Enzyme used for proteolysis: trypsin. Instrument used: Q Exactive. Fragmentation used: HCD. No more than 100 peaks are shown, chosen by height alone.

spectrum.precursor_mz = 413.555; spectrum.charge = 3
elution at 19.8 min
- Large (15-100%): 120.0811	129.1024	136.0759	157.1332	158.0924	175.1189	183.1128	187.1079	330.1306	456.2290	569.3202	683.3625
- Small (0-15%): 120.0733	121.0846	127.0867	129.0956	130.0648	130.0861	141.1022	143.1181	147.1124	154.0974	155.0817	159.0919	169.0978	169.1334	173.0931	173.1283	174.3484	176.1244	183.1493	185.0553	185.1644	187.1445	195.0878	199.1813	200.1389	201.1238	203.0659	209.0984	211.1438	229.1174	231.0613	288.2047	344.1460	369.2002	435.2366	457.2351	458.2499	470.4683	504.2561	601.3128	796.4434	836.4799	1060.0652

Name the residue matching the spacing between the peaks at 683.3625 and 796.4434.
The residue matching the gap of 113.0809 is leucine or isoleucine (L/I), residue mass 113.0841.

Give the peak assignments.
158.0924 [y1-NH3], 175.1189 [y1], 176.1244 [y1 isotope], 201.1238 [a2], 229.1174 [b2], 330.1306 [internal DDV], 344.1460 [b3], 369.2002 [y3], 456.2290 [y4], 457.2351 [y4 isotope], 569.3202 [y5], 683.3625 [y6], 796.4434 [y7]

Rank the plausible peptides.
1) IDDVLNISGHR - 99%

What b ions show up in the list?
b2 and b3.

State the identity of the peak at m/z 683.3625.
The peak at m/z 683.3625 belongs to y6, i.e. the last 6 residues (NISGHR), charge 1+.